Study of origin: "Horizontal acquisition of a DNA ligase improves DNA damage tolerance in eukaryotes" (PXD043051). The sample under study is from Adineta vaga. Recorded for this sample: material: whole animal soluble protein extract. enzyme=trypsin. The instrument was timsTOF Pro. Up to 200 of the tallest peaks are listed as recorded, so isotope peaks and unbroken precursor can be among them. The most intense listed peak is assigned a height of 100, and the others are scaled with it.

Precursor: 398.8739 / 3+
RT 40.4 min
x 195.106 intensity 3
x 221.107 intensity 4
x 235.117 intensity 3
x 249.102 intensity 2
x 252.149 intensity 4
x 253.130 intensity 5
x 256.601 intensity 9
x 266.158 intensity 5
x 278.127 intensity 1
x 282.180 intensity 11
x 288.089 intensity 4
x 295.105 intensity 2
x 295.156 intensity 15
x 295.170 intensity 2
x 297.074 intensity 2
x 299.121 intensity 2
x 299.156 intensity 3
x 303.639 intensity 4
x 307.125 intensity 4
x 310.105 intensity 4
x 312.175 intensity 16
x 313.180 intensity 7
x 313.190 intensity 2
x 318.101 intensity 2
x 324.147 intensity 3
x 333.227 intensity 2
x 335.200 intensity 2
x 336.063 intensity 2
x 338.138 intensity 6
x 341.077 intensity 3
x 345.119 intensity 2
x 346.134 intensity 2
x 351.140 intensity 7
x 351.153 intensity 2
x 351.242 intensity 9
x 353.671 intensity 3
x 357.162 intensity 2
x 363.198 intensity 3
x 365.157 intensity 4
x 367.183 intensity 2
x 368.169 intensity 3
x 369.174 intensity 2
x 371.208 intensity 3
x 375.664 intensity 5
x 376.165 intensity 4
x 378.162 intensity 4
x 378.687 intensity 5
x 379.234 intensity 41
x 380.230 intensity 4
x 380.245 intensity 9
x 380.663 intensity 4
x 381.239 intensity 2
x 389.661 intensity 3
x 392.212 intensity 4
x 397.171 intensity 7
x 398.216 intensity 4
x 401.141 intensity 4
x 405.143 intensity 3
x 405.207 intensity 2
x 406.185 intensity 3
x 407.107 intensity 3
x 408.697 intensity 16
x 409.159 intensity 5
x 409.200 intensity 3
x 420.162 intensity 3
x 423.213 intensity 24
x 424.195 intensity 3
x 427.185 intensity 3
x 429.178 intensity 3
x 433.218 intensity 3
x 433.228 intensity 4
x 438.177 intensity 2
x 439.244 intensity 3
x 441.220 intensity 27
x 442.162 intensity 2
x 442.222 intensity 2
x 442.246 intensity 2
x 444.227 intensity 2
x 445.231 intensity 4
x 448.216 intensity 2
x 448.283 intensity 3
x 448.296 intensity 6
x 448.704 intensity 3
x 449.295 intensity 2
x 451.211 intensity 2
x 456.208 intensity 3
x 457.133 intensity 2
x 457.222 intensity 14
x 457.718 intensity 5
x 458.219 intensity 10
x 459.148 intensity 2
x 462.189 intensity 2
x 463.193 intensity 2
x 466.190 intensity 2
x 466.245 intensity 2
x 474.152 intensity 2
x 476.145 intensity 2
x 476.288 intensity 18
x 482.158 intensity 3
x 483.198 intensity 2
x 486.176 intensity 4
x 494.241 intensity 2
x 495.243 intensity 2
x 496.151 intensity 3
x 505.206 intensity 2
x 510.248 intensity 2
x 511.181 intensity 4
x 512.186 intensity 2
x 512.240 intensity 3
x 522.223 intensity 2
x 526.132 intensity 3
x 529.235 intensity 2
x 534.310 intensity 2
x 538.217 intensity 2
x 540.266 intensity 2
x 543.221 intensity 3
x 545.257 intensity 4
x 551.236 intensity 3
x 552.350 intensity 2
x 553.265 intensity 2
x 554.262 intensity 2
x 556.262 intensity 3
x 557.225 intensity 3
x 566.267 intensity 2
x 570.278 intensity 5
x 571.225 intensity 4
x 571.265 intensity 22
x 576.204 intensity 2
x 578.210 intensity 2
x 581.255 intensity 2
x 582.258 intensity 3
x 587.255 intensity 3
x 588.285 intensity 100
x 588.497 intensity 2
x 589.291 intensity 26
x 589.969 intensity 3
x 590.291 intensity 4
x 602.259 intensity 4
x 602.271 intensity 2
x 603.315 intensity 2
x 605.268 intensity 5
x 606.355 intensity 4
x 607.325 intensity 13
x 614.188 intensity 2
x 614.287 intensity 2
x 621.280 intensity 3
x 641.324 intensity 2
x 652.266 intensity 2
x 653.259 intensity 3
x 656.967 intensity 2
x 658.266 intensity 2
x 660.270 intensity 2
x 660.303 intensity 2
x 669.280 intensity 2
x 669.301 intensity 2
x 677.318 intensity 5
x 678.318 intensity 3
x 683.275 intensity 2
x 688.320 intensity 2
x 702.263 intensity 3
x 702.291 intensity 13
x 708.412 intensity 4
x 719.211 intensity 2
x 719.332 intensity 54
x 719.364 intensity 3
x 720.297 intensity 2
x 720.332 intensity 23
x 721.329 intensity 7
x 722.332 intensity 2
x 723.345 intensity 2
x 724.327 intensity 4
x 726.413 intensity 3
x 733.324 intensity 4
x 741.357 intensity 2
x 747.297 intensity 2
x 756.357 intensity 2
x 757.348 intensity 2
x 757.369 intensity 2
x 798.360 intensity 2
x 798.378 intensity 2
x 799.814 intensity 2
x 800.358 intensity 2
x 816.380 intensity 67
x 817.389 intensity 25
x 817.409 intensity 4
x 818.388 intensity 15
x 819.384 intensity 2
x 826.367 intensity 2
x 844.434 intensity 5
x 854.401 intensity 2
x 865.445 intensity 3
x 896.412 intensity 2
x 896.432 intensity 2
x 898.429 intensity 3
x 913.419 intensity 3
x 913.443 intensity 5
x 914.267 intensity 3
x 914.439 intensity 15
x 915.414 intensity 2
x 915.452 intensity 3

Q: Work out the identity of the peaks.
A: 312.175 y2 +HR, 441.220 y3 +E, 588.285 y4 +F, 719.332 y5 +M, 816.380 y6 +P, 408.697 y6 2+, 913.443 y7 +P, 457.222 y7 2+, 282.180 b3 +PAL, 379.234 b4 +P, 476.288 b5 +P, 607.325 b6 +M, 295.156 y2-NH3, 423.213 y3-H2O, 424.195 y3-NH3, 570.278 y4-H2O, 571.265 y4-NH3, 702.291 y5-NH3, 798.378 y6-H2O, 896.412 y7-NH3, 448.216 y7-H2O 2+, 448.704 y7-NH3 2+, 540.266 y9-H2O 2+, 865.445 b8-H2O, 351.242 a4, 313.180 y2 isotope, 409.200 y6 2+ isotope, 442.222 y3 isotope, 589.291 y4 isotope, 590.291 y4 2nd isotope, 720.332 y5 isotope, 721.329 y5 2nd isotope, 722.332 y5 3rd isotope, 817.389 y6 isotope, 818.388 y6 2nd isotope

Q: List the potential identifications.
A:
1. PALPPMFEHR	99%

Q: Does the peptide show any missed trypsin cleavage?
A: Zero.

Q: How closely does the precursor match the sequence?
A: By calculation the m/z is 398.8745, which means an error of -1.4 ppm.

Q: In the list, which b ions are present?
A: b3, b4, b5 and b6.

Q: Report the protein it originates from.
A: Raptor N-terminal CASPase-like domain-containing protein (XAT740_LOCUS31476, A0A815HFU7, Adineta ricciae), residues 475 to 484; it is shared, with other genes numbering 12.